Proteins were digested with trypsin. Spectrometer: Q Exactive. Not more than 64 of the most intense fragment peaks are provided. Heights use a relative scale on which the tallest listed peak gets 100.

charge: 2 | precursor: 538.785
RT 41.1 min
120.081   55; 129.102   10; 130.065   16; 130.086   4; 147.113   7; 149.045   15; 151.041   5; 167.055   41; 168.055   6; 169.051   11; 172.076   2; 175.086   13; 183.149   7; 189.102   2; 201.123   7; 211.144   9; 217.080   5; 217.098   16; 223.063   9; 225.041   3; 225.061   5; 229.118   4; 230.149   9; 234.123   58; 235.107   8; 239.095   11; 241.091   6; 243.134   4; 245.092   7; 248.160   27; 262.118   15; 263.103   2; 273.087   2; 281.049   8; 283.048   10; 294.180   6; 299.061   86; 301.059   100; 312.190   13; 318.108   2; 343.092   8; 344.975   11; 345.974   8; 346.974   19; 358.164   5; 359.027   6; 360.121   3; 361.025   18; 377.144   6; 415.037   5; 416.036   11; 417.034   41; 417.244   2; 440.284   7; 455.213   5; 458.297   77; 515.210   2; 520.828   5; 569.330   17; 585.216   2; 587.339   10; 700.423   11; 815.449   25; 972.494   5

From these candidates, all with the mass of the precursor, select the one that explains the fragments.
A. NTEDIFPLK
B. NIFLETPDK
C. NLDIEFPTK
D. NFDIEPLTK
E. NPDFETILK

D (NFDIEPLTK). Compare the matched b and y ions: 1 for A, 1 for B, 2 for C, 8 for D and 1 for E.

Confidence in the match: 0.99
Matched peaks: immonium F 120.081, y1-H2O 129.102, y1-NH3 130.086, y1 147.113, y2-H2O 230.149, a2 234.123, b2-NH3 245.092, y2 248.160, b2 262.118, int. PLT-H2O 294.180, int. PLT 312.190, b3-NH3 360.121, b3 377.144, y4-H2O 440.284, int. DIEP 455.213, y4 458.297, y5-H2O 569.330, y5 587.339, y6 700.423, y7 815.449